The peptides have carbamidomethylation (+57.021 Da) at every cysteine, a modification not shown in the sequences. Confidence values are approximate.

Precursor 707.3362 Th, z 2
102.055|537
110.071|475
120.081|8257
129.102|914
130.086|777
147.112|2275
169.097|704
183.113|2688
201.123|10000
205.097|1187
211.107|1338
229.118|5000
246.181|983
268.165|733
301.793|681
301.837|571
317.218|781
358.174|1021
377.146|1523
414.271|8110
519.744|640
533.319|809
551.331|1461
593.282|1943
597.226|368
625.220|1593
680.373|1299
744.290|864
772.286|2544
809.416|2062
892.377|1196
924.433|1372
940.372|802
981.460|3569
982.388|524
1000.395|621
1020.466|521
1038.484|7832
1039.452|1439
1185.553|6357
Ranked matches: {"EVFGGDEEHPAVK": "99%"}
Mods: none | Molecular formula: C62H92N16O22 | Monoisotopic mass: 1412.6572 Da | Intensity explained: 84% | Cleavages seen: 11 of 12 | Organism: Sordaria macrospora | Precursor neutral mass: 1412.658 Da | Residues whose order the peaks leave open: E1-V2
Fragment matches:
102.055|537 (a1)
110.071|475 (immonium H)
120.081|8257 (immonium F)
129.102|914 (y1-H2O)
130.086|777 (y1-NH3)
147.112|2275 (y1)
169.097|704 (internal PA)
183.113|2688 (unassigned)
201.123|10000 (a2)
205.097|1187 (internal FG)
211.107|1338 (b2-H2O)
229.118|5000 (b2)
246.181|983 (y2)
268.165|733 (internal PAV)
301.793|681 (unassigned)
301.837|571 (unassigned)
317.218|781 (y3)
358.174|1021 (b3-H2O)
377.146|1523 (internal FGGD)
414.271|8110 (y4)
519.744|640 (y10^2+)
533.319|809 (unassigned)
551.331|1461 (y5)
593.282|1943 (y11^2+)
597.226|368 (unassigned)
625.220|1593 (unassigned)
680.373|1299 (y6)
744.290|864 (unassigned)
772.286|2544 (unassigned)
809.416|2062 (y7)
892.377|1196 (unassigned)
924.433|1372 (y8)
940.372|802 (unassigned)
981.460|3569 (y9)
982.388|524 (b9-H2O)
1000.395|621 (b9)
1020.466|521 (y10-H2O)
1038.484|7832 (y10)
1039.452|1439 (unassigned)
1185.553|6357 (y11)

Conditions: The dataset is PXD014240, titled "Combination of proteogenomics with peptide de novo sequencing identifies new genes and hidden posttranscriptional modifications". Biological source: Sordaria macrospora. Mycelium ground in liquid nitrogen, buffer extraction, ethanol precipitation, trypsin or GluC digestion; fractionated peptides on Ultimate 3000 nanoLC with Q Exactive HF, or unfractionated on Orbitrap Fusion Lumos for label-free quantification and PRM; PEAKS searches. Sample conditions: strain: R19027 (wild type); genotype: wild type; genome: PRJNA391581; material: mycelium; time: 7 days; medium: BMM liquid medium; method: trypsin digestion, pH 8. Proteins were subjected to digestion with trypsin.